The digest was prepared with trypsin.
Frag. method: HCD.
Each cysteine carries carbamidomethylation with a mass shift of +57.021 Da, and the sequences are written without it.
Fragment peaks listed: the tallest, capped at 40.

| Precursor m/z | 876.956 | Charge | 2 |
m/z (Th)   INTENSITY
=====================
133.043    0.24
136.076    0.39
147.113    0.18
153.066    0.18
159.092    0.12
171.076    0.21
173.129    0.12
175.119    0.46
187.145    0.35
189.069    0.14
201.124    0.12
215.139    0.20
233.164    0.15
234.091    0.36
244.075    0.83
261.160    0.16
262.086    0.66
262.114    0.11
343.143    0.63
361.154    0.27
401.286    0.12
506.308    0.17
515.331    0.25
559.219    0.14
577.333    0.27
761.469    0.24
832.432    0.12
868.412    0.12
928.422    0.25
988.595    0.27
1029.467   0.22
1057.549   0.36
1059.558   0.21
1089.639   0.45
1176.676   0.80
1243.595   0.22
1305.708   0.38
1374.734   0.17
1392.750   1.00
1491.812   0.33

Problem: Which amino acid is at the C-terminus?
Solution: The residue is arginine (R).

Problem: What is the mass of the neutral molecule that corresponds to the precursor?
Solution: In daltons, 1751.897, from (m/z − 1.00728) × 2.

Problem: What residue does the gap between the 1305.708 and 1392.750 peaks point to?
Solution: A difference of 87.042 is observed; it matches serine (S), residue mass 87.032.

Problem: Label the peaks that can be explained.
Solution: 175.119 -> y1 +R, 401.286 -> y3 +LL, 515.331 -> y4 +N, 761.469 -> y6 +FV, 988.595 -> y8 +IN, 1089.639 -> y9 +T, 1176.676 -> y10 +S, 1305.708 -> y11 +E, 1392.750 -> y12 +S, 1491.812 -> y13 +V, 262.086 -> b2 +CT, 361.154 -> b3 +V, 1374.734 -> y12-H2O, 244.075 -> b2-H2O, 343.143 -> b3-H2O, 559.219 -> b5-H2O, 133.043 -> a1, 234.091 -> a2, 173.129 -> int TV-CO, 187.145 -> int TI-CO, 201.124 -> int TV, 215.139 -> int TI

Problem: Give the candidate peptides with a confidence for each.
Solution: {"CTVSESTINFVNLLR": "99%"}

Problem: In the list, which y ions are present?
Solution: y1, y3, y4, y6, y8, y9, y10, y11, y12 and y13.

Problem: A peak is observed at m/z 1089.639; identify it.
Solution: For m/z 1089.639, the assignment is y9: the last 9 residues (TINFVNLLR), charge 1+.

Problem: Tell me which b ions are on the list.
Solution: b2 and b3.

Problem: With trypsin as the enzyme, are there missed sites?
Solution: Zero missed sites.